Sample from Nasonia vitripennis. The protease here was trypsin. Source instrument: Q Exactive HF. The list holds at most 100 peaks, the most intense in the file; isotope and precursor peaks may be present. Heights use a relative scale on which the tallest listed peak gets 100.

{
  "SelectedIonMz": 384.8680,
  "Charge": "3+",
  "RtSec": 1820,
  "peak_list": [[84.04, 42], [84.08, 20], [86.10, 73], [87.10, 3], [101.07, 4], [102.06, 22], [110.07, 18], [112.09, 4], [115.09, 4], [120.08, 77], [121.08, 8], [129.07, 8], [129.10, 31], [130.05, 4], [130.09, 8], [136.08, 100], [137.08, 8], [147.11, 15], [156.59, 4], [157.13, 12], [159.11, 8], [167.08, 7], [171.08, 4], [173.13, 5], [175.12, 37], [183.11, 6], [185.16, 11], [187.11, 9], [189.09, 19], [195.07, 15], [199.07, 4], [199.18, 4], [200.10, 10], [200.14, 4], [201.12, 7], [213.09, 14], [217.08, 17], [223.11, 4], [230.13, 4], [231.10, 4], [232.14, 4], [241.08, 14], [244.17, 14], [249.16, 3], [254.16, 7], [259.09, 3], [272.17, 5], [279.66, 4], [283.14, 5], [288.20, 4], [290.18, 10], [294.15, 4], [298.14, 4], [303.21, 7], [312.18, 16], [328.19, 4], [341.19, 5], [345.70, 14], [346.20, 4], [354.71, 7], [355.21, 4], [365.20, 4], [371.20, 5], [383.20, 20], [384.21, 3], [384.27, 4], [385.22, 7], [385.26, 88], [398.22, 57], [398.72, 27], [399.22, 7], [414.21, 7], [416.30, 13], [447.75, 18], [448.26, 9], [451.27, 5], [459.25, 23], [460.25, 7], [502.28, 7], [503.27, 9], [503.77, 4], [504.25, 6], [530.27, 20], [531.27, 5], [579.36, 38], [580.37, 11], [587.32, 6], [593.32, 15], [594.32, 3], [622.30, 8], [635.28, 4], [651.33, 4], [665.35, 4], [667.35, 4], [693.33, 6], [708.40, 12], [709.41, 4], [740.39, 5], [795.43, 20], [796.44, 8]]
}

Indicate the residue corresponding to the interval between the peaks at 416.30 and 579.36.
Measured gap 163.06 versus residue mass 163.06: a match to tyrosine (Y).

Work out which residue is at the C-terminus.
Lysine, written K.

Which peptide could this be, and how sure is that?
EEVSEYLRK
P(correct): 0.99

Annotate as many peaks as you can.
84.04 (immonium E-18) | 84.08 (immonium K-17) | 86.10 (immonium L/I) | 87.10 (immonium L/I iso1) | 102.06 (a1) | 112.09 (immonium R-17) | 129.10 (y1-18) | 130.09 (y1-17) | 136.08 (immonium Y) | 137.08 (immonium Y iso1) | 147.11 (y1) | 200.14 (y3-17^2) | 231.10 (a2) | 241.08 (b2-18) | 259.09 (b2) | 290.18 (y4^2) | 303.21 (y2) | 345.70 (y5-18^2) | 346.20 (y5-18^2 iso1) | 354.71 (y5^2) | 355.21 (y5^2 iso1) | 398.22 (y6^2) | 398.72 (y6^2 iso1) | 399.22 (y6^2 iso2) | 416.30 (y3) | 447.75 (y7^2) | 448.26 (y7^2 iso1) | 503.27 (y8-18^2) | 503.77 (y8-18^2 iso1) | 579.36 (y4) | 580.37 (y4 iso1) | 708.40 (y5) | 795.43 (y6) | 796.44 (y6 iso1)

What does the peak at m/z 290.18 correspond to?
m/z 290.18 corresponds to y4^2, i.e. the last 4 residues (YLRK), charge 2+.

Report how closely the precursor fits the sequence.
Error -0.1 ppm vs. calculated m/z 384.8680.

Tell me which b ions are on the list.
b2.

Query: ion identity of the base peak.
m/z 136.08 is labelled immonium Y, which refers to the immonium ion of tyrosine.